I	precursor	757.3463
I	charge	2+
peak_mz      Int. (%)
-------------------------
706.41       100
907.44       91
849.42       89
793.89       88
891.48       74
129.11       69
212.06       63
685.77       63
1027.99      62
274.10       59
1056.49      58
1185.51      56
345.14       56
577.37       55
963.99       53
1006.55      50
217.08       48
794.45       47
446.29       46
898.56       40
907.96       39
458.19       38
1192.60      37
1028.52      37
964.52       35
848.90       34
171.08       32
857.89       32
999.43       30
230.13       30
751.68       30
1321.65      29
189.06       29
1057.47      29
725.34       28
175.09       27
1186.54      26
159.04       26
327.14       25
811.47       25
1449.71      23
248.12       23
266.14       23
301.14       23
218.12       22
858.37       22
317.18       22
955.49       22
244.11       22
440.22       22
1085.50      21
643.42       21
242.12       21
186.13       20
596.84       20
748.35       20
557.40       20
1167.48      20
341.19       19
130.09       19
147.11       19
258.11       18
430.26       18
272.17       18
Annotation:
| m/z | ion |
|---|---|
| 147.11 | y1 |
| 248.12 | y2 |
| 811.47 | y7 |
| 898.56 | y8 |
| 999.43 | y9 |
| 1056.49 | y10 |
| 1185.51 | y11 |
| 159.04 | b2 |
| 230.13 | b3 |
| 458.19 | b5 |
| 891.48 | b10 |
| 129.11 | y1-H2O |
| 1167.48 | y11-H2O |
| 212.06 | b3-H2O |
| 440.22 | b5-H2O |
| 301.14 | a4 |
| 430.26 | a5 |
| 748.35 | precursor-H2O²⁺ |
| 1057.47 | y10 isotope |
| 1186.54 | y11 isotope |
Assignment: GTAVEGTSGME[+14.0157]MTTK
Probability: 0.80
Competing matches: n/a
Observed mass: 1512.678 Da

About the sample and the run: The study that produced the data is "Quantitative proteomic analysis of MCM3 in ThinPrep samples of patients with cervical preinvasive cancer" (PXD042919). The sample material stems from Homo sapiens. The sample: material: cervical cytology cells (ThinPrep liquid-based sample); method: Orbitrap Fusion, DDA. Peptides were generated by digestion with trypsin. MS2 resolution: low (0.5 m/z tolerance).